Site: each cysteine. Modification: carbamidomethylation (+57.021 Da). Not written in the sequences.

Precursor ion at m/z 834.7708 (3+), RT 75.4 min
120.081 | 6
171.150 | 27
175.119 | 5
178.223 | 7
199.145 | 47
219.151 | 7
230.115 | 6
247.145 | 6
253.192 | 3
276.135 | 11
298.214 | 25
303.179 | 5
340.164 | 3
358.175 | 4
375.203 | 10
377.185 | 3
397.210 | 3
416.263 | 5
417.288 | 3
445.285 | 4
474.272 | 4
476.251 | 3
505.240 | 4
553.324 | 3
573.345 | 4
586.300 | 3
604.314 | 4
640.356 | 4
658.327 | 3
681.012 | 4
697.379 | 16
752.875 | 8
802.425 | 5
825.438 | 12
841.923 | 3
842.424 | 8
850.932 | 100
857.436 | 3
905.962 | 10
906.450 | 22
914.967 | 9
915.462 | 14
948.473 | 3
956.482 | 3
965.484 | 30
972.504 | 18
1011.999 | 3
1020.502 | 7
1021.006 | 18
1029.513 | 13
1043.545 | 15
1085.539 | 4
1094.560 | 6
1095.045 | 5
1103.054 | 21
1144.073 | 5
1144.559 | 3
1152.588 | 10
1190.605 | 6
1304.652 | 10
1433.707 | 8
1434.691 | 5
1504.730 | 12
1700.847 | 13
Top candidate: VVVFQTQPVAENFAFQGSHLQR
Confidence: 0.99
Chemical formula: C114H172N32O32 | Explained intensity: 91% | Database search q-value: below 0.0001 | Observed mass: 2501.291 Da
Identified fragments:
| m/z | ion |
|---|---|
| 120.08 | F immonium |
| 171.15 | a2 |
| 175.12 | y1 |
| 199.15 | b2 |
| 219.15 | internal-VF-CO |
| 230.12 | internal-QT |
| 247.15 | internal-VF |
| 276.14 | internal-FQ |
| 298.21 | b3 |
| 303.18 | y2 |
| 340.16 | internal-QTQ-H2O |
| 358.18 | internal-QTQ |
| 375.20 | internal-VFQ |
| 377.19 | internal-FQT |
| 397.21 | internal-PVAE |
| 416.26 | y3 |
| 417.29 | a4 |
| 445.29 | b4 |
| 474.27 | internal-VVFQ |
| 476.25 | internal-VFQT |
| 505.24 | internal-FQTQ |
| 553.32 | y4 |
| 573.35 | b5 |
| 640.36 | y5 |
| 658.33 | internal-PVAENF |
| 697.38 | y6 |
| 752.88 | y13++ |
| 825.44 | y7 |
| 841.92 | y15-H2O++ |
| 842.42 | y15-NH3++ |
| 850.93 | y15++ |
| 905.96 | y16-H2O++ |
| 906.45 | y16-NH3++ |
| 914.97 | y16++ |
| 915.46 | y16++ iso1 |
| 956.48 | y17-H2O++ |
| 965.48 | y17++ |
| 972.50 | y8 |
| 1020.50 | y18-H2O++ |
| 1021.01 | y18-NH3++ |
| 1029.51 | y18++ |
| 1043.55 | y9 |
| 1103.05 | y19++ |
| 1144.07 | y20-NH3++ |
| 1152.59 | y20++ |
| 1190.61 | y10 |
| 1304.65 | y11 |
| 1433.71 | y12 |
| 1504.73 | y13 |
| 1700.85 | y15 |

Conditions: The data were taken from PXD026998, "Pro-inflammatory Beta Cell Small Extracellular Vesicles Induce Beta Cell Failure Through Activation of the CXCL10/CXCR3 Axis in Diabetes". Species of origin: Mus musculus. Conditions of this sample: strain: MIN6; material: small extracellular vesicles from beta cells. Proteins were digested with trypsin. Recorded with HCD fragmentation (instrument: Orbitrap Fusion Lumos).